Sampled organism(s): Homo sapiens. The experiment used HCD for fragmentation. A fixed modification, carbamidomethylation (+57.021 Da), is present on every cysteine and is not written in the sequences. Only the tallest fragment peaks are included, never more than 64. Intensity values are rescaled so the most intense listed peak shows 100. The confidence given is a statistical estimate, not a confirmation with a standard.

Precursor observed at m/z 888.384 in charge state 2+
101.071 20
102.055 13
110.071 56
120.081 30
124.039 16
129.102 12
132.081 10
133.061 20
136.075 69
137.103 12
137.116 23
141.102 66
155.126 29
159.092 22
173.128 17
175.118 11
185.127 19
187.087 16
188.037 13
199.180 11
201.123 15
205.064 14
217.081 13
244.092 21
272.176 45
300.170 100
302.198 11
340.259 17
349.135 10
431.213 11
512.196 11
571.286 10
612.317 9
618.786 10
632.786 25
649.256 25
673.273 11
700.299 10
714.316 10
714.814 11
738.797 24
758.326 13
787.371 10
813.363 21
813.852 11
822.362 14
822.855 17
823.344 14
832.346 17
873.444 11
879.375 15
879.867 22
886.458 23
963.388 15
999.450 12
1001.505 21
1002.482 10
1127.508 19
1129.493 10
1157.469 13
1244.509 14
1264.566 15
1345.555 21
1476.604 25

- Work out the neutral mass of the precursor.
  From (m/z − 1.00728) × 2 we get 1774.753 Da.

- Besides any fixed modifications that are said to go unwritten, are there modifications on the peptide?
  No, none to report.

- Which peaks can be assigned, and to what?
  - y1, 133.061
- y3, 349.135
- y4, 512.196
- y5, 649.256
- y7, 963.388
- y9, 1157.469
- y10, 1244.509
- y11, 1345.555
- y11 2+, 673.273
- y12, 1476.604
- y12 2+, 738.797
- b2, 300.170
- b3, 431.213
- b7, 813.363
- b8, 999.450
- b9, 1127.508
- b10, 1264.566
- b10 2+, 632.786
- b11 2+, 714.316
- b13 2+, 822.362
- y2-H2O, 244.092
- b13-NH3 2+, 813.852
- a2, 272.176
- parent-H2O 2+, 879.375
- parent-NH3 2+, 879.867
- int(SE), 217.081
- Q immonium, 101.071
- E immonium, 102.055
- H immonium, 110.071
- Y immonium, 136.075
- W immonium, 159.092
- b11 2+ 13C, 714.814

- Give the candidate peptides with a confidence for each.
  LWMTSGHWQHYSEN
Posterior probability: 0.99

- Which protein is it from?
  Threonine--tRNA ligase 1, cytoplasmic (TARS1, P26639), residues 382 to 395.